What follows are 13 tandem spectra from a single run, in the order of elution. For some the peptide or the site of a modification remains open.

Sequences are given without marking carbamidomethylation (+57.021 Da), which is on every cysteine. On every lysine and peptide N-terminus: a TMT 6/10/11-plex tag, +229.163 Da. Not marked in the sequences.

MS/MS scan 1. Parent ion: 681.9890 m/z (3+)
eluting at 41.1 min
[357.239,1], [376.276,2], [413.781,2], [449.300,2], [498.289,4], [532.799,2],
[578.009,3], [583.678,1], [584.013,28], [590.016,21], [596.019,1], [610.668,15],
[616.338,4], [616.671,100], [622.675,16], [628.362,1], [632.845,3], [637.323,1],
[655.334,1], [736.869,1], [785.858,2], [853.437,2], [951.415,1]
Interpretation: KGS[+79.9663]IAS[+79.9663]SS[+79.9663]HDK
Assignment confidence: possible, 50%
Alternatives: KGS[+79.9663]IAS[+79.9663]S[+79.9663]SHDK (unlikely, 30%); KGS[+79.9663]IASS[+79.9663]S[+79.9663]HDK (unlikely, 10%)
The peaks do not settle the modification site.
What each peak is (best match): b3-H3PO4(2+) at 357.24; y1 at 376.28; b4-H3PO4(2+) at 413.78; b5-H3PO4(2+) at 449.30; b5(2+) at 498.29; b6-H3PO4(2+) at 532.80; y3 at 628.36; b10-H3PO4(2+) at 785.86; y6-H3PO4 at 951.42

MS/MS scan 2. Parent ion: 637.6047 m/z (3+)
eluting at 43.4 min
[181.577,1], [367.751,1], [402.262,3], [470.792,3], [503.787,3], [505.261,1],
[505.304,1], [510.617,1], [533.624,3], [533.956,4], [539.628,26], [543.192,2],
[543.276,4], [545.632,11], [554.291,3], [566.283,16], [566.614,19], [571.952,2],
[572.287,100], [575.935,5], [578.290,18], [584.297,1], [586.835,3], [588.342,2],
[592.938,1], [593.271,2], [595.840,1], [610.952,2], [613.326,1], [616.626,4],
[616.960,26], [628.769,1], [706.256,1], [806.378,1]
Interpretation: KFS[+79.9663]HS[+79.9663]YSRNS[+79.9663]
Assignment confidence: likely, 70%
Alternatives: KFS[+79.9663]HS[+79.9663]YS[+79.9663]RNS (unlikely, 15%)
The peaks do not settle the modification site.
What each peak is (best match): b2(2+) at 367.75; b3-H3PO4(2+) at 402.26; b4-H3PO4(2+) at 470.79; y4 at 543.19; b5-H3PO4(2+) at 554.29; y5 at 706.26; b8(2+) at 806.38

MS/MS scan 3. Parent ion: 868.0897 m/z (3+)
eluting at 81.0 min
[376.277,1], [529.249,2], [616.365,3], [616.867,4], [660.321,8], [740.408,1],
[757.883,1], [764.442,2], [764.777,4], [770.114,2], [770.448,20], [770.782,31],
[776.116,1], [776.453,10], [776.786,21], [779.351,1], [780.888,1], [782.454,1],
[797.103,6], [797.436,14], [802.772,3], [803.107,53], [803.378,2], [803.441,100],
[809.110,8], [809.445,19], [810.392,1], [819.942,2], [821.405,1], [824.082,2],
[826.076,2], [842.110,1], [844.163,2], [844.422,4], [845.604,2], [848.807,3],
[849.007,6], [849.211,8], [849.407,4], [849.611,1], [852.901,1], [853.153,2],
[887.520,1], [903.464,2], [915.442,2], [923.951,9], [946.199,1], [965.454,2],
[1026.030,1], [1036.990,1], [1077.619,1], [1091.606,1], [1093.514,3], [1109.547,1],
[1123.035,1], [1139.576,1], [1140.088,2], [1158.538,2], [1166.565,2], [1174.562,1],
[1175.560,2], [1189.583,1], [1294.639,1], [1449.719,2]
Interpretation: PGS[+79.9663]T[+79.9663]KS[+79.9663]DTKLENEIR
Assignment confidence: possible, 60%
What each peak is: y8(2+) at 616.37; y8(2+) 13C at 616.87; y5 at 660.32; b9(2+) at 915.44; b12(2+) at 1093.51; b6-H3PO4 at 1158.54

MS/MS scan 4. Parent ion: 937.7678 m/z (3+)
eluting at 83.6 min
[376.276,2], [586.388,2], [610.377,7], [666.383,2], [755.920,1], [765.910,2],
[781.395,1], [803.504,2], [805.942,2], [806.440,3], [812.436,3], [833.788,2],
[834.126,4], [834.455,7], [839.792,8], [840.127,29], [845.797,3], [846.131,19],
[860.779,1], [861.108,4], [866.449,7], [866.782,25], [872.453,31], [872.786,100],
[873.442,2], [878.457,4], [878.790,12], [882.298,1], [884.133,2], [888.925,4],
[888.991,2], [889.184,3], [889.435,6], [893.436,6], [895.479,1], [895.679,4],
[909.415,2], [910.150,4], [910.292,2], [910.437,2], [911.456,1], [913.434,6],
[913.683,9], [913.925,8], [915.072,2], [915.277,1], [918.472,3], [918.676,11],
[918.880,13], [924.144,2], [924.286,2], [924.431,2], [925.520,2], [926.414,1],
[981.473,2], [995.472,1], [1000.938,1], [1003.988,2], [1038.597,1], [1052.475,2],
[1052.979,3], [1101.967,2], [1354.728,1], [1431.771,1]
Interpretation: RTVS[+79.9663]S[+79.9663]NS[+79.9663]TRNNSILSDYAK
Assignment confidence: unlikely, 30%
Alternatives: RTVS[+79.9663]S[+79.9663]NSTRNNS[+79.9663]ILSDYAK (unlikely, 15%); RTVS[+79.9663]S[+79.9663]NST[+79.9663]RNNSILSDYAK (unlikely, 5%); RTVS[+79.9663]SNS[+79.9663]TRNNS[+79.9663]ILSDYAK (unlikely, 5%)
The peaks do not settle the modification site.
What each peak is (best match): y1 at 376.28; b3 at 586.39; y3 at 610.38; y12(2+) at 805.94; y12(2+) 13C at 806.44; y5 at 812.44; y13(2+) at 889.44; y6 at 925.52; y7 at 1038.60; b16-H3PO4(2+) at 1052.48; b16-H3PO4(2+) 13C at 1052.98

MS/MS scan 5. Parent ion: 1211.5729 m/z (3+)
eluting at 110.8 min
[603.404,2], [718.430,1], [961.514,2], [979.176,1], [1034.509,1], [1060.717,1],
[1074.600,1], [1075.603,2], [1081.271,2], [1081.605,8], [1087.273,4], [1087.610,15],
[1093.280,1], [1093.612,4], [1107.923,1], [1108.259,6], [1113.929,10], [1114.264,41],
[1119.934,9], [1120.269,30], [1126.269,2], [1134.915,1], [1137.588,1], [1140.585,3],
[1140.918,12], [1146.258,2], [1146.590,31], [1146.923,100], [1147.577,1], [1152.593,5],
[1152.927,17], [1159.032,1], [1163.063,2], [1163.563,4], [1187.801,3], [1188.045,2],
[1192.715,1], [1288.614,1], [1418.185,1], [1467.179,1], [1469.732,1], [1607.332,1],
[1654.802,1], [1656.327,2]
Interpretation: RILKS[+79.9663]S[+79.9663]EEVGEHT[+79.9663]NS[+79.9663]IINEDINK
Assignment confidence: possible, 50%
What each peak is: y3 at 603.40; y4 at 718.43; y6 at 961.51; y7 at 1074.60; y7 13C at 1075.60

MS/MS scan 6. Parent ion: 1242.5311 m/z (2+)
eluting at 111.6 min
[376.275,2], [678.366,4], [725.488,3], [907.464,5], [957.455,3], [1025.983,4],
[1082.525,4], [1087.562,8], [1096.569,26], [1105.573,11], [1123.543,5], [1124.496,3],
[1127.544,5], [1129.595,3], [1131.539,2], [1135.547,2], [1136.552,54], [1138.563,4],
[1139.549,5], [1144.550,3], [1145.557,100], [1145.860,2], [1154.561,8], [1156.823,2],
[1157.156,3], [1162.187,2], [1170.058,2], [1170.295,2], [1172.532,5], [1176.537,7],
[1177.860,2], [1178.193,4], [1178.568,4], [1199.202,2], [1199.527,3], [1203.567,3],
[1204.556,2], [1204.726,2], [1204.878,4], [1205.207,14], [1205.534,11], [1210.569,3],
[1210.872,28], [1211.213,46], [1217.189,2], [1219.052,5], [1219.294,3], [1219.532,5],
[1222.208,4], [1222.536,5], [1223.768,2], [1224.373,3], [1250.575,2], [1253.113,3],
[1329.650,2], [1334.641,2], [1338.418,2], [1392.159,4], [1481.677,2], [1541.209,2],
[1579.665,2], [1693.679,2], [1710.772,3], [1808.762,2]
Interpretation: no confident match

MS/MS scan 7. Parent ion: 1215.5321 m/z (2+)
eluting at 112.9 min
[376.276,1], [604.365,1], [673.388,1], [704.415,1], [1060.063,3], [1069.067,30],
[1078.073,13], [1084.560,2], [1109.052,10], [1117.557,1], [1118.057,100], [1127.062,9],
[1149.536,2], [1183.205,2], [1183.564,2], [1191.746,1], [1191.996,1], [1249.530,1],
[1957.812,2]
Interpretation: NLFS[+79.9663]S[+79.9663]QS[+79.9663]IHQDVNDK
Assignment confidence: probable, 85%
Modifications: phosphorylation on S4, phosphorylation on S5 and phosphorylation on S7 | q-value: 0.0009 | Order not shown by the fragments: N1-F3, S4-I8, H9-D11, V12-D14
What each peak is: y1 at 376.28; b3 at 604.37; b4-H3PO4 at 673.39; y4 at 704.42; y7 at 1084.56

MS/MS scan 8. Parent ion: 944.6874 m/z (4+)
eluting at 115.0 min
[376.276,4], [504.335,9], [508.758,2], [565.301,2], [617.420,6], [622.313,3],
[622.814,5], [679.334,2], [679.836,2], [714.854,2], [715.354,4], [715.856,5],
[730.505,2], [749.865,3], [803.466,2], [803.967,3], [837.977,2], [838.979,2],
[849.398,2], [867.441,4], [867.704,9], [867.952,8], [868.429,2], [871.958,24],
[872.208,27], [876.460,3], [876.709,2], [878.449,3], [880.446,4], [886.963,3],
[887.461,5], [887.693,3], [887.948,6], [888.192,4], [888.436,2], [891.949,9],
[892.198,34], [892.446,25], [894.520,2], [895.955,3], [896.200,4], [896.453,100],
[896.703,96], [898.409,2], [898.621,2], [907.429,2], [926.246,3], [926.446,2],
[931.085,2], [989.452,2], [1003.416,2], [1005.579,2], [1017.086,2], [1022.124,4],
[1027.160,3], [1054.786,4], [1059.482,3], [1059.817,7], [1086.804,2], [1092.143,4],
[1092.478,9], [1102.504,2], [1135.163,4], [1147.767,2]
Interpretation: IENYEHIDNAS[+79.9663]S[+79.9663]EIS[+79.9663]NKENCLIQK
Assignment confidence: likely, 65%
What each peak is: y1 at 376.28; y2 at 504.34; y3 at 617.42; b8(2+) at 622.31; b9(2+) at 679.33; b9(2+) 13C at 679.84; b10(2+) at 714.85; y4 at 730.51; b5 at 878.45

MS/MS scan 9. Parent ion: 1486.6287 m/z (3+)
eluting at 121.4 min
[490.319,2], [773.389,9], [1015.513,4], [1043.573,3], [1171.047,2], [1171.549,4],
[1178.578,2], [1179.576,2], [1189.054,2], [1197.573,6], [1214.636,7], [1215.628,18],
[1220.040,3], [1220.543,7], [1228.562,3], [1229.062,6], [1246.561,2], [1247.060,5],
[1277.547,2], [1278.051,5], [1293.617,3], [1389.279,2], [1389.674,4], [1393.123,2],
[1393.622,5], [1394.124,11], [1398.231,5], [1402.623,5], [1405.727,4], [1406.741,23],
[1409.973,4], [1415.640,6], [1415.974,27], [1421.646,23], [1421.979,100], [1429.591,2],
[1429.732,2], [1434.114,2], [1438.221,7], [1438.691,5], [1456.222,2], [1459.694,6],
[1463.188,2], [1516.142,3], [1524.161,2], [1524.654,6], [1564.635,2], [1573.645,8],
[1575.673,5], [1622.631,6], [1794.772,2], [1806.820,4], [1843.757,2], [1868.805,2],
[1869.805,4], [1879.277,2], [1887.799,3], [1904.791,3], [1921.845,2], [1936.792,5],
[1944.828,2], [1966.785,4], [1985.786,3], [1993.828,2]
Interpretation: LGEEDLEYNS[+79.9663]DNYDKDDYS[+79.9663]DEDGNYLYNNK selected as M+1
Assignment confidence: probable, 85%
Alternatives: LGEEDLEYNS[+79.9663]DNYDKDDY[+79.9663]SDEDGNYLYNNK selected as M+1 (unlikely, 5%)
The peaks do not settle the modification site.
Modifications: phosphorylation on S10 and phosphorylation on S19 | Order not shown by the fragments: L1-D5, L6-E7, N9-D14, K15-D16, Y18-D22, G23-N24, Y25-N28, N29-K30
What each peak is (best match): y2 at 490.32; b5 at 773.39; b7 at 1015.51; y6 at 1043.57; b16-H3PO4(2+) at 1171.05; b16-H3PO4(2+) 13C at 1171.55; b8 at 1178.58; b8 13C at 1179.58; y8 at 1214.64; y8 13C at 1215.63; b16(2+) at 1220.04; b16(2+) 13C at 1220.54; b17-H3PO4(2+) at 1228.56; b17-H3PO4(2+) 13C at 1229.06; b17(2+) at 1277.55; b17(2+) 13C at 1278.05; y19-H3PO4(2+) at 1393.12; y19-H3PO4(2+) 13C at 1393.62; y19-H3PO4(2+) 13C2 at 1394.12; b14-H3PO4 at 1868.81; b14-H3PO4 13C at 1869.81; b14 at 1966.79

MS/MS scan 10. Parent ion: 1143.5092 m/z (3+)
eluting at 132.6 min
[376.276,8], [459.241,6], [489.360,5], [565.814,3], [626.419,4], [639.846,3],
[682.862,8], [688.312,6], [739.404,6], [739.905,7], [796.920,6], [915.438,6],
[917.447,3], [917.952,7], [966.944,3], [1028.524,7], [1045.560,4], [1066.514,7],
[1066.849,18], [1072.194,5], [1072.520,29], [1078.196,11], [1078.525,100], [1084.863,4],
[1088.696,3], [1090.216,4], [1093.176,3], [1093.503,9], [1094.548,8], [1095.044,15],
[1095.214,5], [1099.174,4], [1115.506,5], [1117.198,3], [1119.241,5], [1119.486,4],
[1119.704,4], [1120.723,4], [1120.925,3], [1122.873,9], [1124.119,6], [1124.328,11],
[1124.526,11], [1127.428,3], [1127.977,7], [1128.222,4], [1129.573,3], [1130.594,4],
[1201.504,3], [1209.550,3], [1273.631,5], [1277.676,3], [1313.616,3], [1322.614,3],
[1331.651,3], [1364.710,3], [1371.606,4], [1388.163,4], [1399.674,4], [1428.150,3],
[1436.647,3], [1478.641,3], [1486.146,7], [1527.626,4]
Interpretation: NN[+0.9840]NDNILT[+79.9663]S[+79.9663]NSGSDDISFFENNHIK
Assignment confidence: possible, 55%
Alternatives: N[+0.9840]NNDNILT[+79.9663]S[+79.9663]NSGSDDISFFENNHIK (unlikely, 35%)
What each peak is (best match): y1 at 376.28; b2 at 459.24; y2 at 489.36; y7(2+) at 565.81; y3 at 626.42; y9(2+) at 682.86; b4 at 688.31; y10(2+) at 739.40; y10(2+) 13C at 739.91; y11(2+) at 796.92; b6 at 915.44; y14-H2O(2+) at 917.45; y14-NH3(2+) at 917.95; b7 at 1028.52; y8 at 1277.68; y9 at 1364.71; y23-H3PO4(2+) at 1436.65

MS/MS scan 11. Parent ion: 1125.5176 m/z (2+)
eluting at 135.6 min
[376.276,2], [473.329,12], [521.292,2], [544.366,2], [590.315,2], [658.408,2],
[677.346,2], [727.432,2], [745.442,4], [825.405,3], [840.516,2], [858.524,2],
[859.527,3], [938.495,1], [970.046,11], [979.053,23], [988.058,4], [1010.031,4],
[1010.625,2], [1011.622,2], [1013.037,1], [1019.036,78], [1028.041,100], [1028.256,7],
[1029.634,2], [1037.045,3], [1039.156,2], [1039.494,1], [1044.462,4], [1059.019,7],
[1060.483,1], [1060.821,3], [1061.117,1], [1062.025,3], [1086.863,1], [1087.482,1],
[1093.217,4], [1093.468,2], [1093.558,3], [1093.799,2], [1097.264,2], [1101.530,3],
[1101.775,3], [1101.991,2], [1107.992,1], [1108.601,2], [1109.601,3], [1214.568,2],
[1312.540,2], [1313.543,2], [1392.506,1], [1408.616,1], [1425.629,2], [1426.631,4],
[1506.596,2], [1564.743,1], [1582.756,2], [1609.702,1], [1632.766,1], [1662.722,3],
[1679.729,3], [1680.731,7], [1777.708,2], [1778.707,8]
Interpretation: QYS[+79.9663]SSS[+79.9663]LGIIS[+79.9663]NAPK
Assignment confidence: unlikely, 30%
Alternatives: QYS[+79.9663]SS[+79.9663]SLGIIS[+79.9663]NAPK (unlikely, 25%); QYSS[+79.9663]S[+79.9663]SLGIIS[+79.9663]NAPK (unlikely, 10%); QYSS[+79.9663]SS[+79.9663]LGIIS[+79.9663]NAPK (unlikely, 10%)
The peaks do not settle the modification site.
What each peak is (best match): y1 at 376.28; y2 at 473.33; b2 at 521.29; y3 at 544.37; b3-H3PO4 at 590.32; y4 at 658.41; b4-H3PO4 at 677.35; y5-H3PO4 at 727.43; y5 at 825.41; y6-H3PO4 at 840.52; y6 at 938.50; y8-H3PO4 at 1010.63; y8-H3PO4 13C at 1011.62; b7-H3PO4 at 1044.46; y8 at 1108.60; y8 13C at 1109.60; b9-H3PO4 at 1214.57; b9 at 1312.54; b9 13C at 1313.54; b10 at 1425.63; b10 13C at 1426.63; b13-H3PO4 at 1679.73; b13 at 1777.71

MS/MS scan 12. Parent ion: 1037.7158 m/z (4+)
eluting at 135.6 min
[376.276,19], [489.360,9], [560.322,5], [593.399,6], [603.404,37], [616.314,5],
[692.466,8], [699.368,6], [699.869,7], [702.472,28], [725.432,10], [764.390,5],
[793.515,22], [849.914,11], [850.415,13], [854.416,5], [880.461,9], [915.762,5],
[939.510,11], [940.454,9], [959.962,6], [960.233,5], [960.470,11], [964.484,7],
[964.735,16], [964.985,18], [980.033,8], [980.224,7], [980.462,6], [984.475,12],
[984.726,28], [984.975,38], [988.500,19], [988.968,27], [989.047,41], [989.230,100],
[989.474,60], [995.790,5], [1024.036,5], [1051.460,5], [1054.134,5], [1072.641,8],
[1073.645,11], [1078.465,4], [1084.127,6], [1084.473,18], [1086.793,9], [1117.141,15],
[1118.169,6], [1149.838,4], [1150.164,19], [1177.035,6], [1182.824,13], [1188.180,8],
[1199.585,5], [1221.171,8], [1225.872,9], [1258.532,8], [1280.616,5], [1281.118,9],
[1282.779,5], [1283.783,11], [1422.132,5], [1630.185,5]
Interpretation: IIHVTPNDYDEGDGYVEHIYS[+79.9663]DGS[+79.9663]NS[+79.9663]VVNIK
Assignment confidence: likely, 70%
What each peak is: y1 at 376.28; y2 at 489.36; b8(2+) at 560.32; b3 at 593.40; y3 at 603.40; b4 at 692.47; b10(2+) at 699.37; b10(2+) 13C at 699.87; y4 at 702.47; b5 at 793.52; b13(2+) at 849.91; b13(2+) 13C at 850.42; b15(2+) at 959.96; b15(2+) 13C at 960.47; b20(2+) at 1280.62; b20(2+) 13C at 1281.12

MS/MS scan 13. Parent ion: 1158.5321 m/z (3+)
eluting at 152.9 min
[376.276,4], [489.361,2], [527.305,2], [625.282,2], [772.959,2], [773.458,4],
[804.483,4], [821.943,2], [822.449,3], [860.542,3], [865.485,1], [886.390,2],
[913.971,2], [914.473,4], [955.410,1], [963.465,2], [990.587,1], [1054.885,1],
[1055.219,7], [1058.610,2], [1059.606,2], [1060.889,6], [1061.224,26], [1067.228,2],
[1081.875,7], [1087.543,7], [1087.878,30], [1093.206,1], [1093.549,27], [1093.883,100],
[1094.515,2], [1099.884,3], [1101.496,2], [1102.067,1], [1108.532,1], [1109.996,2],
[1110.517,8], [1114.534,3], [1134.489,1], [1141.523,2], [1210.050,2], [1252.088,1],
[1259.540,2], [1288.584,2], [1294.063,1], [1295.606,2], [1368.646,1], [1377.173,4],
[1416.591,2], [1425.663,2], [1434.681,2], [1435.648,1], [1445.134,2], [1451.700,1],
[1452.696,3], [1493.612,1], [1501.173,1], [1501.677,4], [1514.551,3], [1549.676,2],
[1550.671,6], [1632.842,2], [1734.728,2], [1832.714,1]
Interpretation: S[+79.9663]LDNFSSNLFDS[+79.9663]DKES[+79.9663]ESGNIIK
Assignment confidence: likely, 75%
Alternatives: S[+79.9663]LDNFSSNLFDS[+79.9663]DKESES[+79.9663]GNIIK (unlikely, 5%)
The peaks do not settle the modification site.
What each peak is (best match): y1 at 376.28; y2 at 489.36; b3-H3PO4 at 527.31; b3 at 625.28; y10-H3PO4(2+) at 772.96; y10(2+) at 821.94; y10(2+) 13C at 822.45; y6 at 860.54; b5 at 886.39; y12-H3PO4(2+) at 913.97; y12-H3PO4(2+) 13C at 914.47; b6-H2O at 955.41; y8-H3PO4 at 1058.61; y8-H3PO4 13C at 1059.61; b15-H3PO4(2+) at 1110.52; b11-H3PO4 at 1451.70; b11 at 1549.68

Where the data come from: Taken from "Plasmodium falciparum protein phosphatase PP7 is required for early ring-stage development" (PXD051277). Origin (species): Plasmodium falciparum 3D7. Experimental condition: strain: 3D7 DiCre PP7-HA:loxP; material: schizonts (saponin-lysed parasite pellet); medium: RPMI 1640 with Albumax II in human erythrocytes; extract: SMOAC phosphopeptide enrichment, basic reversed-phase fractionation; tmt channels: vehicle (DMSO) vs rapamycin-induced PP7 disruption, 5 each; fraction: fraction 4. The digestion used trypsin. For these measurements the instrument was Orbitrap Eclipse and fragmentation was done by CID.